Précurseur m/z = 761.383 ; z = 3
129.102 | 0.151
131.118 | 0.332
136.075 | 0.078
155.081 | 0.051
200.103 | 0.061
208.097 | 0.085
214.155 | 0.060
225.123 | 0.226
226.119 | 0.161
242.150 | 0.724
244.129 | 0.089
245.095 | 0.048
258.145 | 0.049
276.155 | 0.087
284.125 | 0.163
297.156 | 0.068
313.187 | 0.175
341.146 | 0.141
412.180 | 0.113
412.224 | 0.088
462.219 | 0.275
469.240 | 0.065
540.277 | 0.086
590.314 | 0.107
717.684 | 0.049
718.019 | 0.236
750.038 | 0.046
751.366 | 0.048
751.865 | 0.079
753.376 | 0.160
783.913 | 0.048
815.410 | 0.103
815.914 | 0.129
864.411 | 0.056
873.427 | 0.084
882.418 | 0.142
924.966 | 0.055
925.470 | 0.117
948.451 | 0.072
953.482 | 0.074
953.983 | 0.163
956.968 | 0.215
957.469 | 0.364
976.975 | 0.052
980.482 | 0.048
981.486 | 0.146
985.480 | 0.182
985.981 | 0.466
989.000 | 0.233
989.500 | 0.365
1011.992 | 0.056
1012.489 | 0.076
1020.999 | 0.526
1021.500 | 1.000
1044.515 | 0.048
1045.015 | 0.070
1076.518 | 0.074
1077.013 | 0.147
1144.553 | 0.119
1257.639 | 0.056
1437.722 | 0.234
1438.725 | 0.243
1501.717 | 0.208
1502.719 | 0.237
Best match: IQAGPADKPM[+15.9949]IYVEYKGEEK - 0.99
PTMs: oxidation on M10
Elemental formula: C102H160N24O33S
Calculated mass: 2281.1300 Da
Matched intensity: 80%
Backbone bonds with an ion: 13 of 19
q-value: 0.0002
Order not shown by the fragments: I1-Q2, P5-D7, P9-M10, G17-E18, E19-K20
Assigned peaks:
ion	m/z
y2	276.155
y4	462.219
y5	590.314
y6	753.376
y7	882.418
y8	981.486
y9	1144.553
y10	1257.639
y12	1501.717
y12(2+)	751.366
y13(2+)	815.410
y16(2+)	956.968
y17(2+)	985.480
y18(2+)	1020.999
b2	242.150
b3	313.187
y1-H2O	129.102
y2-H2O	258.145
y7-H2O	864.411
y12-CH4SO	1437.722
y16-CH4SO(2+)	924.966
y16-NH3(2+)	948.451
y17-CH4SO(2+)	953.482
y17-NH3(2+)	976.975
y18-CH4SO(2+)	989.000
y18-H2O(2+)	1011.992
y18-NH3(2+)	1012.489
y19-NH3(2+)	1076.518
b2-NH3	225.123
a2	214.155
internal AGP	226.119
internal PAD	284.125
internal AGPA	297.156
internal GPAD	341.146
imm(Y)	136.075
y12(2+)+i	751.865
y13(2+)+i	815.914
y16-CH4SO(2+)+i	925.470
y17-CH4SO(2+)+i	953.983
y16(2+)+i	957.469
y18-CH4SO(2+)+i	989.500
y18(2+)+i	1021.500
y19-NH3(2+)+i	1077.013
y12-CH4SO+i	1438.725
y12+i	1502.719

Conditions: The analysed material came from Arabidopsis thaliana. Sample conditions: genotype: DCS3 overexpression (HA tag); treatment: immunoprecipitation bait DCS3 (HA tag). The proteins were cleaved with trypsin. Data were collected with HCD fragmentation on Orbitrap Fusion.